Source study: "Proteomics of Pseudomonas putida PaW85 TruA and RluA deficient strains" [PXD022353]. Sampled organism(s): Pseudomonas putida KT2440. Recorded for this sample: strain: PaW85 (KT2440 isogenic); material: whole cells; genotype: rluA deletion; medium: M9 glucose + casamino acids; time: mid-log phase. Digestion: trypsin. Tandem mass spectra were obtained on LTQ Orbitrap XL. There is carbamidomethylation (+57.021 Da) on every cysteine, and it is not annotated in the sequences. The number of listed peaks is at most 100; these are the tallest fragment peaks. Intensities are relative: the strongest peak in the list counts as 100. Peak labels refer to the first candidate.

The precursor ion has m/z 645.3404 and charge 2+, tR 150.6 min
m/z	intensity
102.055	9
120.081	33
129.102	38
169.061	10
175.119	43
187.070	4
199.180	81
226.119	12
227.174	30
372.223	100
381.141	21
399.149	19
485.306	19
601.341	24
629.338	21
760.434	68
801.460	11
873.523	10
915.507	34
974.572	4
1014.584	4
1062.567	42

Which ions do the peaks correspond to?
a1 = 102.06, immonium F = 120.08, y1-H2O = 129.10, b2-H2O = 169.06, b2 = 187.07, int(PQ) = 226.12, y3 = 372.22, b4-H2O = 399.15, y4 = 485.31, y6 = 760.43, y7 = 873.52, y8 = 974.57

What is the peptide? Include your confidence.
1. EGETLFQLPQK, probability 99%

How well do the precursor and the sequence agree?
Against the calculated m/z of 645.3404, the error is -0.1 ppm.

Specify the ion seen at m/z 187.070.
m/z 187.070: b2, the first 2 residues (EG), charge 1+.